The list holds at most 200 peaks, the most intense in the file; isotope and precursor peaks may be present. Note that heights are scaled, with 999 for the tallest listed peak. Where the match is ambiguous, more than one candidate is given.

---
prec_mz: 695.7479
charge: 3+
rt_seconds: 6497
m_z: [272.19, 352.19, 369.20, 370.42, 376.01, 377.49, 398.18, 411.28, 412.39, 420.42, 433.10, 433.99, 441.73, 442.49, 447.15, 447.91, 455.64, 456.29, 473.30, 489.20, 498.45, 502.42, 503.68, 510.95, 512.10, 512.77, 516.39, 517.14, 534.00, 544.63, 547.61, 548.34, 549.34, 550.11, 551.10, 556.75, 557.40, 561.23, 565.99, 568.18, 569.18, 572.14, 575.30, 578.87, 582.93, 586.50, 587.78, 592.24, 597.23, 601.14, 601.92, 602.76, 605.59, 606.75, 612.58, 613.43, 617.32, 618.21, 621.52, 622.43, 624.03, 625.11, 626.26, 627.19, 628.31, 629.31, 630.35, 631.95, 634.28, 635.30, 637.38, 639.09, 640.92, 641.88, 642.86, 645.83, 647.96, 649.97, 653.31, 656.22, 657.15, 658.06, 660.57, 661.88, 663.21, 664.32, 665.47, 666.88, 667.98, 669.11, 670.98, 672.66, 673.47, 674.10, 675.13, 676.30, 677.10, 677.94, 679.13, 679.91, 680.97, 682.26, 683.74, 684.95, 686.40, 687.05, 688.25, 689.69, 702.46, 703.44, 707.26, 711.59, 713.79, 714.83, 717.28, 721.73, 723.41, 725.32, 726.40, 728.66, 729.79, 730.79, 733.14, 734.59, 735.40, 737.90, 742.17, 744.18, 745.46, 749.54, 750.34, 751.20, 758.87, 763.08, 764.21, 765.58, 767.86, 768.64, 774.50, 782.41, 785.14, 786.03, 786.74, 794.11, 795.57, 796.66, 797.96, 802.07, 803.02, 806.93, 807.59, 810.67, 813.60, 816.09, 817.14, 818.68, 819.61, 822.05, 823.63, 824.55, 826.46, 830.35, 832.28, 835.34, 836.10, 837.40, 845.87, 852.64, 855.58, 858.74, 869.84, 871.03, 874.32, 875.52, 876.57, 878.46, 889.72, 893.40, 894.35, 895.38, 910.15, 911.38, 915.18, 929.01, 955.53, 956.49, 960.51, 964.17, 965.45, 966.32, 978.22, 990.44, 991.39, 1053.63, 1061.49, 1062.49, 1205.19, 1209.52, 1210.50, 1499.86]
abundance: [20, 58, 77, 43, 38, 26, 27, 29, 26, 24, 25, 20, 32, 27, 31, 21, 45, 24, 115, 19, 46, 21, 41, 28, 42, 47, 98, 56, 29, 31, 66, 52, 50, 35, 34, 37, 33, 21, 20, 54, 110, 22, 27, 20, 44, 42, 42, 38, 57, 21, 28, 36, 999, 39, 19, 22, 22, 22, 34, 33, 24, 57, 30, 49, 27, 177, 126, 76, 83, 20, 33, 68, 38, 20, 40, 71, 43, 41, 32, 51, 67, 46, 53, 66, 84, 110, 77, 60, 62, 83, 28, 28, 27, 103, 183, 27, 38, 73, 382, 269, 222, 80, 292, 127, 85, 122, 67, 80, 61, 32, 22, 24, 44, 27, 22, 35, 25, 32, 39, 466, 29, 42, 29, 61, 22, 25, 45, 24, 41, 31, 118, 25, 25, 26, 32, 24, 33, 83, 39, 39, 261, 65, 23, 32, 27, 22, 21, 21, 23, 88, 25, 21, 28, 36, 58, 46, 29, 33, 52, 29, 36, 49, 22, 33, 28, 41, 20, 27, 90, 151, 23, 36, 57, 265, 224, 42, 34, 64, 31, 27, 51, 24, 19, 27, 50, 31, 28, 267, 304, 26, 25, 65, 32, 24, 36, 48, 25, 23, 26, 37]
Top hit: (tmt)-SLRPGVAIADFVIFPPR at M+1
Assignment confidence: high, 90%
Other possibilities: (tmt)-K(tmt)HVSSPDVTTAQK(tmt) - very low, 5%
Modifications: a TMT 6/10/11-plex tag on the N-terminus; Chemical formula: C96[13C]4H159N24[15N]O23; Backbone bonds with an ion: 8 of 16; Order not fixed by the main ion series: S1-R3, G5-D10, P16-R17
Ions assigned for the leading candidate: 272.19: y2, 369.20: y3, 516.39: y4, 629.31: y5, 875.52: y7, 750.34: y14 2+, 586.50: b3, 683.74: b4, 605.59: b10 2+, 679.13: b11 2+, 785.14: b13 2+, 858.74: b14 2+, 728.66: y6 or b12 2+

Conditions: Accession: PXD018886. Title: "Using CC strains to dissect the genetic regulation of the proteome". The sample is from Mus musculus. Digest: trypsin. Setup: Orbitrap Fusion Lumos, CID. Fragments were measured at unit resolution, so match them within 0.5 m/z.